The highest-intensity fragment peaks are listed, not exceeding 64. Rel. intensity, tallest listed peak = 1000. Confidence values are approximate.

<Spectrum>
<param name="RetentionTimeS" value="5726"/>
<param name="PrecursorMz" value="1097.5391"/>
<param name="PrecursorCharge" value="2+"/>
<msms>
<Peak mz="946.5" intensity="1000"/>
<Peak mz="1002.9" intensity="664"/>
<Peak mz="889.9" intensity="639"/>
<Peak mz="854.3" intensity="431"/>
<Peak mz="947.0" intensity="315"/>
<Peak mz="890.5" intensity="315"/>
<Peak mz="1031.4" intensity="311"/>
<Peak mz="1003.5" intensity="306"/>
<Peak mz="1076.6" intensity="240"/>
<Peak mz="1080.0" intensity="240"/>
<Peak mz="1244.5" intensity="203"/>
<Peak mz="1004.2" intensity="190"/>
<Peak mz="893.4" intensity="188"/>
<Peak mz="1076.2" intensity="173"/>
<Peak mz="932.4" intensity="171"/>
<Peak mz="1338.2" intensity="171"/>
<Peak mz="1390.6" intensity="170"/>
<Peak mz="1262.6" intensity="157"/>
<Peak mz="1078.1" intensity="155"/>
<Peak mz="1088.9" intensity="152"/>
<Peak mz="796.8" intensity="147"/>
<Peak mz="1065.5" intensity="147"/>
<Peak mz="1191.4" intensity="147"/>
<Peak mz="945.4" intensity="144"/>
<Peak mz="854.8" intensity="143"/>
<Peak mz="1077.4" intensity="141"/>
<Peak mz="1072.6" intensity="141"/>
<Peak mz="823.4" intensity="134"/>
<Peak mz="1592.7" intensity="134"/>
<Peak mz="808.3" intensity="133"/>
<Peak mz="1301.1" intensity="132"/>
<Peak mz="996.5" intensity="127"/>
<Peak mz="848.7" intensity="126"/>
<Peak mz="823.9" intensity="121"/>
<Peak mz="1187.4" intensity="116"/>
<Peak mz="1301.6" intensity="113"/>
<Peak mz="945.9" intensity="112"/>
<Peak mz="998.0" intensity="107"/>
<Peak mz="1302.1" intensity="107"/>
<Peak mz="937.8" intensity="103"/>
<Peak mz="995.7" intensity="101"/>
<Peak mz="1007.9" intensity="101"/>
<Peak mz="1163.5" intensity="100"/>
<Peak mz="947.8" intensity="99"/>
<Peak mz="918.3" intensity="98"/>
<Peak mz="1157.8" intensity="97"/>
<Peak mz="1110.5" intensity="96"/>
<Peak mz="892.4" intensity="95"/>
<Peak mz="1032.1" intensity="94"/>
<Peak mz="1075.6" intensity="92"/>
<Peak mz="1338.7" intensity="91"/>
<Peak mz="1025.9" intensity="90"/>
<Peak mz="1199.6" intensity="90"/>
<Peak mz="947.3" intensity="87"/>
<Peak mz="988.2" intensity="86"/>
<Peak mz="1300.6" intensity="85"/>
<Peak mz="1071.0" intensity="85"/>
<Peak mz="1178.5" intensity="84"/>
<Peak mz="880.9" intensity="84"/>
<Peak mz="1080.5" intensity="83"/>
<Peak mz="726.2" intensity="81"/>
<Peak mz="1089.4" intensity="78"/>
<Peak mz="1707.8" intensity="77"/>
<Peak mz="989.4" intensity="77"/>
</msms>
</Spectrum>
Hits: unknown

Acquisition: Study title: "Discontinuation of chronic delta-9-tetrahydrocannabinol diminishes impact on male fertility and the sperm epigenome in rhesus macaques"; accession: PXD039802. The origin of the sample is Macaca mulatta. Sample details: run type: fraction series; material: seminal fluid; mixed conditions: pre-THC, moderate THC, heavy THC and post-discontinuation samples plus pooled reference. The peptides result from digestion with trypsin. Spectra were acquired on Orbitrap Fusion. Fragments were measured at unit resolution, so match them within 0.5 m/z.